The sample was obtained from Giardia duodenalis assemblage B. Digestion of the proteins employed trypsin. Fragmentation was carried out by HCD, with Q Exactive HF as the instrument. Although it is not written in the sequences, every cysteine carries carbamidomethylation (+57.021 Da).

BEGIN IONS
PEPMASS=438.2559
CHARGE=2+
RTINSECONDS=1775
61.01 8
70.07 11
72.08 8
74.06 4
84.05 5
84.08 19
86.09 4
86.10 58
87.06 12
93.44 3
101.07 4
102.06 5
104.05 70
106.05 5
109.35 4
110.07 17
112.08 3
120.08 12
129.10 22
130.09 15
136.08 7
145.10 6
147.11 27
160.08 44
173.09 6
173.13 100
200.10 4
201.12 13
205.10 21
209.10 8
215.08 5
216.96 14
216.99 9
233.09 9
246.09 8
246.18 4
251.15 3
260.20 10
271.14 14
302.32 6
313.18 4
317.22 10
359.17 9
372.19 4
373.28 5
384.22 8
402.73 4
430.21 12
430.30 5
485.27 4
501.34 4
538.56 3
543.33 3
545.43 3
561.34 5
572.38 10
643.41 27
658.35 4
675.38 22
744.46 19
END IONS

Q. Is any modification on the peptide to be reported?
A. No reportable modification.

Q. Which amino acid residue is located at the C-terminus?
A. The residue is lysine (K).

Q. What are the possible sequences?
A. MTAAQLLK
Probability correct: 99%

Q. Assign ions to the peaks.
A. 147.11: y1, 260.20: y2, 373.28: y3, 501.34: y4, 572.38: y5, 643.41: y6, 744.46: y7, 233.09: b2, 129.10: y1-H2O, 130.09: y1-NH3, 215.08: b2-H2O, 205.10: a2, 271.14: AAQ internal, 372.19: TAAQ internal, 384.22: AAQL internal, 74.06: Imm-T, 84.05: Imm-Q-NH3, 84.08: Imm-K-NH3, 86.10: Imm-L/I, 101.07: Imm-Q, 104.05: Imm-M

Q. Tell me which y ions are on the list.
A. y1, y2, y3, y4, y5, y6 and y7.